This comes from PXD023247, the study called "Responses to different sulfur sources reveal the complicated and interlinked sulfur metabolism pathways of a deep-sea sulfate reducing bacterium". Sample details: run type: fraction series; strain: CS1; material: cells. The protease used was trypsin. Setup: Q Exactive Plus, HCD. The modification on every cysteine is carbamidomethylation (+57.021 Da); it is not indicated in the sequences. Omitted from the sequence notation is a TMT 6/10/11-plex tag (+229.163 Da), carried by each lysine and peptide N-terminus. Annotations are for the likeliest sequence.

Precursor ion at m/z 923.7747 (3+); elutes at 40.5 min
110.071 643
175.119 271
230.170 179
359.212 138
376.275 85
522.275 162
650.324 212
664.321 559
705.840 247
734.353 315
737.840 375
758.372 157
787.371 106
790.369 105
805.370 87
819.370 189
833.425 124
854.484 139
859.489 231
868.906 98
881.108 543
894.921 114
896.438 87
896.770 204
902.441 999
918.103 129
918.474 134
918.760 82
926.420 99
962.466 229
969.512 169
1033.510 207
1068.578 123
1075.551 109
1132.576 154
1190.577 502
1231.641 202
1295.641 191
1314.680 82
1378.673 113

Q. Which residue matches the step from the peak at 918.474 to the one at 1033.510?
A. With a residue mass of 115.027, aspartate (D) matches the gap of 115.036.

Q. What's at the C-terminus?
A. Arginine (R).

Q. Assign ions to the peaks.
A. [(175.119, "y1"), (918.474, "y8"), (1033.510, "y9"), (1132.576, "y10"), (1295.641, "y11"), (790.369, "y13^2"), (359.212, "b1"), (522.275, "b2"), (734.353, "b4"), (833.425, "b5"), (962.466, "b6"), (1075.551, "b7"), (1190.577, "b8"), (664.321, "b9^2"), (737.840, "b10^2"), (819.370, "b11^2"), (868.906, "b12^2"), (926.420, "b13^2"), (854.484, "y8-CH4SO"), (969.512, "y9-CH4SO"), (1068.578, "y10-CH4SO"), (1231.641, "y11-CH4SO"), (1378.673, "y12-CH4SO"), (758.372, "y13-CH4SO^2"), (902.441, "parent-CH4SO^3"), (918.103, "parent-NH3^3"), (110.071, "imm. H"), (230.170, "intact tag")]

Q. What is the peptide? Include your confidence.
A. EYPDVELDHM(ox)YVDNAAM(ox)QLVR, probability 99%

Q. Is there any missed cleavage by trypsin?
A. None.

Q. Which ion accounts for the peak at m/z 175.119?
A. Peak at m/z 175.119, assigned y1: the last residue (R), charge 1+.

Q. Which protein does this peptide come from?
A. 3-isopropylmalate dehydrogenase (leuB, A0A6P1ZGP7), residues 212 to 232.